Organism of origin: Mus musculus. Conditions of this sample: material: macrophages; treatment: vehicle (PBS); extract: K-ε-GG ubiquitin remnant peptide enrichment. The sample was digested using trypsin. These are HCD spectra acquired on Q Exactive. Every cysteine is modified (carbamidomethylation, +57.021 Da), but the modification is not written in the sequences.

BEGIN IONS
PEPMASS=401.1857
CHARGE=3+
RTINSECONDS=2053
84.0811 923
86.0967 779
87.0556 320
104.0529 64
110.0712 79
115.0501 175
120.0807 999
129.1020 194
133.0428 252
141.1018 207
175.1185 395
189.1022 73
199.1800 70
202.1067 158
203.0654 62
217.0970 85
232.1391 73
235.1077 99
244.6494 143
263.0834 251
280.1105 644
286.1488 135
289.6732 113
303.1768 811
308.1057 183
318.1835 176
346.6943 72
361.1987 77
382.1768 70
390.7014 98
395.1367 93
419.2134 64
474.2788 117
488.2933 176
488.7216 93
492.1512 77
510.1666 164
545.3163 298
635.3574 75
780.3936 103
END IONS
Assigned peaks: 120.0807 = imm(F) | 133.0428 = a1 | 175.1185 = y1 | 203.0654 = int SD | 217.0970 = int FS-H2O | 235.1077 = int FS | 280.1105 = a2 | 286.1488 = y2-NH3 | 303.1768 = y2 | 308.1057 = b2 | 346.6943 = y4^2 | 395.1367 = b3 | 492.1512 = b4-H2O | 510.1666 = b4 | 545.3163 = y3
Proposed peptide: CFSDFK(gg)QR
P(correct): 99%
Other candidates: none
PTMs: a diglycine remnant of ubiquitin on K6
Molecular formula: C51H76N16O16S
Calculated monoisotopic mass: 1200.5346 Da
Error: +0.6 ppm
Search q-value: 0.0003
Source protein: Glucose 1,6-bisphosphate synthase (Pgm2l1, Q8CAA7)
Location: 102-109
Protein's organism: Mus musculus
Order not shown by the fragments: C1-F2